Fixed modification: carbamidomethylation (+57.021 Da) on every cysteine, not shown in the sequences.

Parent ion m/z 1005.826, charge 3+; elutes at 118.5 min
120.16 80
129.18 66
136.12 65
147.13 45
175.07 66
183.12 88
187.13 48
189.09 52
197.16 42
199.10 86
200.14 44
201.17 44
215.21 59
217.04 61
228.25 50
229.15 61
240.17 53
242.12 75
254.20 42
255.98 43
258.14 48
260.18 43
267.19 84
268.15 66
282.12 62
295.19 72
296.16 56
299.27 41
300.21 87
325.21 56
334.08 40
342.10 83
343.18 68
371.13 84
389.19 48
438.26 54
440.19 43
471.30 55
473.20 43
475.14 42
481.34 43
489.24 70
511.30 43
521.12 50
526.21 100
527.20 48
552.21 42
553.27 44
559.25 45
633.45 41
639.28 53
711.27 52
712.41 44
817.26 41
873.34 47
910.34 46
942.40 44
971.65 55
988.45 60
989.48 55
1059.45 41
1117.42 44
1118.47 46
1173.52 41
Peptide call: DTTNGPINNILQEIDLM[Oxidation]EDYALHELK, 90%
Mods: oxidation on M17 | Formula: C130H207N33O47S | Intensity explained: 23% | Cleavages seen: 9 of 25 | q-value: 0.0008 | Source protein: Uncharacterized protein (SPN3US_0078, G5DEH1) | Protein positions: 230-255 | Species: Salmonella phage | Order not shown by the fragments: D1-T2, T3-G5, P6-M17, E18-D19, Y20-A21
Labelled peaks: 136.12 -> imm Y | 147.13 -> y1 | 189.09 -> a2 | 217.04 -> b2 | 242.12 -> y2-H2O | 260.18 -> y2 | 389.19 -> y3 | 489.24 -> b5 | 526.21 -> y4 | 527.20 -> y4 iso1 | 639.28 -> y5 | 873.34 -> y7 | 988.45 -> y8 or y16^2+ | 1117.42 -> y9

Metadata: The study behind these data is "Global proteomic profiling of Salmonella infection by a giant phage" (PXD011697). Organism of origin: Salmonella phage SPN3US. Conditions of this sample: material: cells; medium: M9CA medium with glucose. Enzyme used for proteolysis: trypsin. The instrument used was Orbitrap Fusion Lumos. Fragment masses are of low resolution, good to about 0.5 m/z.